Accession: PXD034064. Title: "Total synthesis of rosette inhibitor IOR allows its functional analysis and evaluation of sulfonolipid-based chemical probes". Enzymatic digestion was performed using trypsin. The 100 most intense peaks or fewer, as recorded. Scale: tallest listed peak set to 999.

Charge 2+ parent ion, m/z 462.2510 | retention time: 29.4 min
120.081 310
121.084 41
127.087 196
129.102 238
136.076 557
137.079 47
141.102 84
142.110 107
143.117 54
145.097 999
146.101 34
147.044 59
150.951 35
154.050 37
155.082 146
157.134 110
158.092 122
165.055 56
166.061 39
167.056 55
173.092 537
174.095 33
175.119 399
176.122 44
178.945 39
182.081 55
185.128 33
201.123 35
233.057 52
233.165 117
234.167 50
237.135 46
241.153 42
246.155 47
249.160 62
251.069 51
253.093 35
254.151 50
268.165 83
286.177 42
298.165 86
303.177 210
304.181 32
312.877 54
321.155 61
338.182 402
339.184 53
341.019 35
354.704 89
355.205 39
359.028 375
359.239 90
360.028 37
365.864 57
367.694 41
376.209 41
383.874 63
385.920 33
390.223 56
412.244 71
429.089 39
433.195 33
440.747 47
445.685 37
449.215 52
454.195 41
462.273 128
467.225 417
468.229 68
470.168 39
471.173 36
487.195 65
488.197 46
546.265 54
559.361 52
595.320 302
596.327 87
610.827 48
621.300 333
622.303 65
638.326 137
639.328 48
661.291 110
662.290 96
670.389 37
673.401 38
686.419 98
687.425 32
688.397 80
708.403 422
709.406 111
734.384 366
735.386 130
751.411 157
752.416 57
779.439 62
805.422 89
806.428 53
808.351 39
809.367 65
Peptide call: TALK[+43.0058]EYR
Est. probability: 0.90
Competing matches: none found
Modified residues: carbamylation on K4
Formula: C40H66N12O13
Monoisotopic mass: 922.4872 Da
Precursor mass error: +0.2 ppm
Share of listed intensity explained: 51%
Bonds covered: 5 of 6
Protein match: DNA gyrase subunit A (gyrA, A0A918UL04)
Location: 518-524
Observed mass: 922.487 Da
Stretches of unproven order: T1-A2
Labelled peaks:
175.119: y1
338.182: y2
467.225: y3
638.326: y4
751.411: y5
376.209: y5^2
173.092: b2
286.177: b3
158.092: y1-NH3
321.155: y2-NH3
449.215: y3-H2O
621.300: y4-NH3
734.384: y5-NH3
367.694: y5-NH3^2
805.422: y6-NH3
155.082: b2-H2O
268.165: b3-H2O
145.097: a2
157.134: internal AL-CO
185.128: internal AL
136.076: imm Y
137.079: imm Y+i
146.101: a2+i
174.095: b2+i
176.122: y1+i
339.184: y2+i
468.229: y3+i
622.303: y4-NH3+i
639.328: y4+i
735.386: y5-NH3+i
752.416: y5+i
806.428: y6-NH3+i